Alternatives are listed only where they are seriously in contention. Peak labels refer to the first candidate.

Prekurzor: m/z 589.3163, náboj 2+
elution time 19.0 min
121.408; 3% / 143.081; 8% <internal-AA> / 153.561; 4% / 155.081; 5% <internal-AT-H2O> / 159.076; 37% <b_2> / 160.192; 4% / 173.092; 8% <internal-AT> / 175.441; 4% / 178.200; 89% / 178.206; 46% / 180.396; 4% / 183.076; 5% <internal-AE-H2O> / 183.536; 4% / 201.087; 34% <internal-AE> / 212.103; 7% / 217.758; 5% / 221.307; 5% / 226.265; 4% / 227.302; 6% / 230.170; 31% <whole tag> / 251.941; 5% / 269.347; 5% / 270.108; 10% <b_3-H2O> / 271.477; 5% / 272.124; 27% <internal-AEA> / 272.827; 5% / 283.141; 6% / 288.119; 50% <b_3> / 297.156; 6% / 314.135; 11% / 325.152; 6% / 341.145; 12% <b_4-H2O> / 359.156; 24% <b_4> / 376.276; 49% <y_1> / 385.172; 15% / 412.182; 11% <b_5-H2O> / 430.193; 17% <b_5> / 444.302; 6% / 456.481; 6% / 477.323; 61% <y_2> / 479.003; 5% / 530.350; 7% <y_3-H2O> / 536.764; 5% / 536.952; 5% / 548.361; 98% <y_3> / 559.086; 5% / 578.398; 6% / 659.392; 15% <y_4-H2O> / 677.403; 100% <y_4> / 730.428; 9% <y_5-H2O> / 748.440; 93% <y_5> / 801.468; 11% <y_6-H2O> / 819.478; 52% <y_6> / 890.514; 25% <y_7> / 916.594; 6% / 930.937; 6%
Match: SAEAAAEATK[TMT6plex]
Est. probability: 99%
Molecular formula: C46[13C]4H85N12[15N]O19; Mass error: -0.7 ppm; Explained intensity: 73%; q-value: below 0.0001; Protein match: Triokinase/FMN cyclase (Tkfc, Q8VC30); Precursor neutral mass: 1176.618 Da

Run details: Sample source (organism): Mus musculus. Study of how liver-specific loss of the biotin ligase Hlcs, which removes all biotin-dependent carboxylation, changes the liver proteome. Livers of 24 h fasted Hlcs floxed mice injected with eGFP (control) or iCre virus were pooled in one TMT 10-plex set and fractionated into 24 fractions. Sample details: run type: fraction series; material: liver; genotype: Hlcs floxed; time: 24 h fasted; tmt mix: eGFP-injected control and iCre-injected Hlcs liver knockout; fraction: 22. Digestion enzyme: trypsin. Peptides were fragmented with HCD and the spectra were recorded on Orbitrap Fusion Lumos.